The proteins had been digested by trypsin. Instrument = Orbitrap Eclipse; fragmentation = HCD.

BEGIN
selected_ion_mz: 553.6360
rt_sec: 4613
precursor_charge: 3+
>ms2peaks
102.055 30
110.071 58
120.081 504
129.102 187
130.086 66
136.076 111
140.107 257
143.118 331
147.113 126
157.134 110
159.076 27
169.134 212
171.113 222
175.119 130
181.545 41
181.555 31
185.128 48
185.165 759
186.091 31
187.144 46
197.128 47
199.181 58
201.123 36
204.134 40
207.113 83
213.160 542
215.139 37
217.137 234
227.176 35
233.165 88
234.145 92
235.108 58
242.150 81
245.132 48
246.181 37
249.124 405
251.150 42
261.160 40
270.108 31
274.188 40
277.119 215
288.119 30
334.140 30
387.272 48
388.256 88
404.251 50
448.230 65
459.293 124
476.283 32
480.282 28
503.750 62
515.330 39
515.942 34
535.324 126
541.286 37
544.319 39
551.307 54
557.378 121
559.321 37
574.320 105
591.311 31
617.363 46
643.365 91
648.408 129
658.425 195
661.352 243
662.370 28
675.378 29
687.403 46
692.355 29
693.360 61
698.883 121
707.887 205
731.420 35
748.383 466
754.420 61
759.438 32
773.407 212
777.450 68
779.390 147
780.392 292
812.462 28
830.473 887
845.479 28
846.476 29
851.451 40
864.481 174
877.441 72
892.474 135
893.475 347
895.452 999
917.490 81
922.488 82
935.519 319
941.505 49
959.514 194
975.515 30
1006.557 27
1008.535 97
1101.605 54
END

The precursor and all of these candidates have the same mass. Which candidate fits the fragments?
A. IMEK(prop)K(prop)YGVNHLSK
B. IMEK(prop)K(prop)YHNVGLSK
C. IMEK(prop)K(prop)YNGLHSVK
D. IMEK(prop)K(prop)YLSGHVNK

B, that is, IMEK(prop)K(prop)YHNVGLSK.

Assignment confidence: very likely
Peaks accounted for: 102.055 = imm(E) | 110.071 = imm(H) | 129.102 = y1-H2O | 130.086 = y1-NH3 | 136.076 = imm(Y) | 147.113 = y1 | 217.137 = a2 | 234.145 = y2 | 245.132 = b2 | 404.251 = y4 | 515.942 = y12³⁺ | 551.307 = y9²⁺ | 617.363 = y6 | 643.365 = y10²⁺ | 698.883 = y11-H2O²⁺ | 707.887 = y11²⁺ | 748.383 = b12-NH3²⁺ | 754.420 = y7 | 773.407 = y12²⁺ | 917.490 = y8 | 1101.605 = y9